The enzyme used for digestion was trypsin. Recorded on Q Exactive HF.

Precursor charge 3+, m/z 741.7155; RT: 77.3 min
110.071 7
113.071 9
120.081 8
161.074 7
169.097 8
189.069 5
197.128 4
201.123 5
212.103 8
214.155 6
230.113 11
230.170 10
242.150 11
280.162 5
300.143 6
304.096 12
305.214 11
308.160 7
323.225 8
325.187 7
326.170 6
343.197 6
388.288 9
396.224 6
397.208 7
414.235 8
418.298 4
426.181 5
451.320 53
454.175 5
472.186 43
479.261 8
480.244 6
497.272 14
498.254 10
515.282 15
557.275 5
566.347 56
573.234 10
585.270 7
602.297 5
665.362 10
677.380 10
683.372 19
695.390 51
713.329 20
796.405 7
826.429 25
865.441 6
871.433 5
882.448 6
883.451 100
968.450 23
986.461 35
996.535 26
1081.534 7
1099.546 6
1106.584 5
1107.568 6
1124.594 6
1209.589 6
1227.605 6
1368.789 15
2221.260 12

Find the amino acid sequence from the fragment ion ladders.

The uncharged mass of the precursor at m/z 741.7155 (3+) is 2222.125 Da.

y series, read from the C-terminus, beginning at water plus a proton (19.018):
y1 451.320: +432.302 = K(+304.21)
y2 566.347: +115.027 = D
y3 695.390: +129.043 = E
y4 826.429: +131.039 = M
y5 883.451: +57.022 = G
y6 996.535: +113.084 = L/I
y7 1124.594: +128.059 = Q
From the last y ion up to MH+: 1098.54 = unidentified residues

b series from the N-terminal end, starting value H+ (1.007):
b2 230.113: +229.106 = possibly Q + T
b3 343.197: +113.084 = L/I
b4 414.235: +71.038 = A
b5 515.282: +101.047 = T
b7 683.372: +168.090 = possibly A + P
b9 871.433: +188.061 = possibly G + M, or S + T
b10 986.461: +115.028 = D
b11 1099.546: +113.085 = L/I
b12 1227.605: +128.059 = Q

Reading, N- to C-terminus: (229.106 Da)LAT(168.090 Da)(188.061 Da)DLQLGMEDK(+304.21) (unresolved stretches are given as masses). Any L could be I.

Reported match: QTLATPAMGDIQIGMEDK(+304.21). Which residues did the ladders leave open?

QT weighs 229.106, for the gap of 229.106.
PA weighs 168.090, for the gap of 168.090.
MG weighs 188.062, for the gap of 188.061.
The peptide's calculated mass is 2222.125 Da.

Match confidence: high, 99%
Peak assignments: 161.07 [internal-MG-28]; 169.10 [internal-PA]; 189.07 [internal-MG]; 212.10 [b2-18]; 214.16 [internal-IQ-28]; 230.11 [b2]; 242.15 [internal-IQ]; 304.10 [internal-MGD]; 305.21 [tag ion]; 325.19 [b3-18]; 326.17 [b3-17]; 343.20 [b3]; 396.22 [b4-18]; 397.21 [b4-17]; 414.24 [b4]; 451.32 [y1]; 472.19 [internal-PAMGD]; 497.27 [b5-18]; 498.25 [b5-17]; 515.28 [b5]; 566.35 [y2]; 585.27 [internal-PAMGDI]; 665.36 [b7-18]; 677.38 [y3-18]; 683.37 [b7]; 695.39 [y3]; 796.41 [b8-18]; 826.43 [y4]; 865.44 [y5-18]; 871.43 [b9]; 883.45 [y5]; 968.45 [b10-18]; 986.46 [b10]; 996.54 [y6]; 1081.53 [b11-18]; 1099.55 [b11]; 1106.58 [y7-18]; 1107.57 [y7-17]; 1124.59 [y7]; 1209.59 [b12-18]; 1227.61 [b12]